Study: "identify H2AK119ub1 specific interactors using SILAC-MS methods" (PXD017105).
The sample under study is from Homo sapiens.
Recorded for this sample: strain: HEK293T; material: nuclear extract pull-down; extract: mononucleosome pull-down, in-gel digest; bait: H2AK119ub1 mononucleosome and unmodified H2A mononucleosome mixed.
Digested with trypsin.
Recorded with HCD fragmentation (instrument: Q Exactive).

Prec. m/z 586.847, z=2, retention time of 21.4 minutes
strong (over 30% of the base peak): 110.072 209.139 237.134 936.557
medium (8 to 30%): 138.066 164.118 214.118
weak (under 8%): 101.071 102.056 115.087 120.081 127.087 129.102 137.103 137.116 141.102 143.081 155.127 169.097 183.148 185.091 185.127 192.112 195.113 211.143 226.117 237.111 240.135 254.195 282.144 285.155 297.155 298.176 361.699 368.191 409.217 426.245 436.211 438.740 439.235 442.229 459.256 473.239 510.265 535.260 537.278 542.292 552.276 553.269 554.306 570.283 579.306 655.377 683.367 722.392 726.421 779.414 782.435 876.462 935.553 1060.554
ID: HVPLSGSQIVK[Label:13C(6)15N(2)]
Posterior probability: 30%
Runners-up: none of these - 70%
Measured neutral mass: 1171.679 Da
Ions assigned:
101.071	imm. Q
110.072	imm. H
137.116	y1-H2O
155.127	y1
183.148	int(PL-CO)
209.139	a2
211.143	int(PL)
237.134	b2
254.195	y2
298.176	int(PLS)
442.229	int(PLSGS)
726.421	y7
936.557	y9